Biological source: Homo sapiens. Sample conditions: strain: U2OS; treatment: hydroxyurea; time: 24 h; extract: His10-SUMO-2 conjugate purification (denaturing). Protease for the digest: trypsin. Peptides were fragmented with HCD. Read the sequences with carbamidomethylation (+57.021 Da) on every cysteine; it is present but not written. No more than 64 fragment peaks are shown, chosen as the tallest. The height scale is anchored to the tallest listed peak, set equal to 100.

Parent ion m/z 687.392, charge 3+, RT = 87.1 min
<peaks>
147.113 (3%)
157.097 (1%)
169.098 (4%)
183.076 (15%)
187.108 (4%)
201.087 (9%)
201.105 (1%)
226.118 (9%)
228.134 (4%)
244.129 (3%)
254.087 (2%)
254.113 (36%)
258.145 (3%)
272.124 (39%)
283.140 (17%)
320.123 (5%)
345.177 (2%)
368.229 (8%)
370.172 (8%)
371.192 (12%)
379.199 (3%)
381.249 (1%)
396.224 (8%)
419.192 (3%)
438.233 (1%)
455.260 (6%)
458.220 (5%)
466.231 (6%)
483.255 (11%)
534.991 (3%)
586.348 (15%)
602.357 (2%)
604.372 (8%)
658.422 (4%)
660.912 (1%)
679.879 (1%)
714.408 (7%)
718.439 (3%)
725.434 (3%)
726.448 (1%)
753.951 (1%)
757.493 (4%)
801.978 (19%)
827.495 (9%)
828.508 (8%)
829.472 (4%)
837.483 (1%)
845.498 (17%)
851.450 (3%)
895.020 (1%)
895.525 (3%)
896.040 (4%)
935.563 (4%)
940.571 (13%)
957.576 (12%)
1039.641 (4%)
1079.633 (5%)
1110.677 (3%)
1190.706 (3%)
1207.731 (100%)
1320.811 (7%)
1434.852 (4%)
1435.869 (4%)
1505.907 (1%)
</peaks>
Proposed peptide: (ac)-ASAVSPANLPAVLLQPRWK - confident, 99%
Mods: acetylation on the N-terminus
Calculated monoisotopic mass: 2059.1578 Da
Matched intensity: 78%
From protein: Host cell factor 1 (HCFC1, P51610)
Location: 2-20
Protein's organism: Homo sapiens
Precursor neutral mass: 2059.154 Da
Residues whose order the peaks leave open: A1-S2, P16-W18
Identified fragments:
147.113 y1+
169.098 int. PA
183.076 b2-H2O+
187.108 int. VS
201.087 b2+
226.118 int. QP
228.134 int. NL
244.129 a3+
254.113 b3-H2O+
258.145 int. SAV
272.124 b3+
283.140 int. PAN
345.177 int. SAVS
370.172 int. SPAN
371.192 b4+
381.249 int. LPAV
396.224 int. PANL
458.220 b5+
586.348 y4+
604.372 y10++
660.912 y11++
714.408 y5+
801.978 y14++
827.495 y6+
845.498 y15++
895.020 y16++
895.525 y16++ 13C
940.571 y7+
1039.641 y8+
1110.677 y9+
1190.706 y10-NH3+
1207.731 y10+
1320.811 y11+
1434.852 y12+
1505.907 y13+